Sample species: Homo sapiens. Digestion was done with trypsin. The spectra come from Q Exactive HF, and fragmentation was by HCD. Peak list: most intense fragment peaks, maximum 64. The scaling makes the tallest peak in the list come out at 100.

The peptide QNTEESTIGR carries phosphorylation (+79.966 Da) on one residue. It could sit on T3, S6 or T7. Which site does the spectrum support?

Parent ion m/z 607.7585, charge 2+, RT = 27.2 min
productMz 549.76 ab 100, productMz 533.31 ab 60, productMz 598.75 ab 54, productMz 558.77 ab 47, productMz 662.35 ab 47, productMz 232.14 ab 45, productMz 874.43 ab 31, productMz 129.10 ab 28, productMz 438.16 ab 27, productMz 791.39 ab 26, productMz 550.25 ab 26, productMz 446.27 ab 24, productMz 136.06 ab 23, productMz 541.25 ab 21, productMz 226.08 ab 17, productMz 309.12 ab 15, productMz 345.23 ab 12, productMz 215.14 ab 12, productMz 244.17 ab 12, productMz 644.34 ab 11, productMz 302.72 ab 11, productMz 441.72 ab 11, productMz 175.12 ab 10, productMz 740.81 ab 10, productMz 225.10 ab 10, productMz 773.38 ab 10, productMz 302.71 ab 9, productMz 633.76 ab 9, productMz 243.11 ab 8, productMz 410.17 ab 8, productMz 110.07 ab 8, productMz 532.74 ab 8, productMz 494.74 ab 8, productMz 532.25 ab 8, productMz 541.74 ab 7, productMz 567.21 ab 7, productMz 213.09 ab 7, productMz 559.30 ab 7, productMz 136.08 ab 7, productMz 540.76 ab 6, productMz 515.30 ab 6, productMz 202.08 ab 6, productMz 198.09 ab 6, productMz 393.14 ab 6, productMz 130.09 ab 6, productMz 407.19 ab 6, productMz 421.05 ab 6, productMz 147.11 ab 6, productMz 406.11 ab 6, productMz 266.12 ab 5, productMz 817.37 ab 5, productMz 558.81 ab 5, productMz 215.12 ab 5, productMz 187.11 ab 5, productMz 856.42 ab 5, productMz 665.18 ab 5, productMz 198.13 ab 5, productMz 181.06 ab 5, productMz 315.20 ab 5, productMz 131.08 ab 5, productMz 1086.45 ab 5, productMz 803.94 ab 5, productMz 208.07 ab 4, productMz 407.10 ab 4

Evidence: y5 at 533.31, y6 at 662.35 and y7 at 791.39. Fits T3. Does not fit S6. A fit to y5 at 533.31, y6 at 662.35 and y7 at 791.39 is obtained with T3 and not with T7. Site = T3; peptide = QNT[Phospho]EESTIGR.

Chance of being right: 0.99
Ion assignments:
175.12: y1
232.14: y2
345.23: y3
446.27: y4
533.31: y5
662.35: y6
791.39: y7
1086.45: y9
243.11: b2
515.30: y5-H2O
644.34: y6-H2O
773.38: y7-H2O
874.43: y8-H3PO4
494.74: y9-H3PO4^2
225.10: b2-H2O
226.08: b2-NH3
406.11: b3-H2O
407.10: b3-NH3
665.18: b5-NH3
215.12: a2
558.77: precursor-H3PO4^2
598.75: precursor-H2O^2
215.14: int(TI)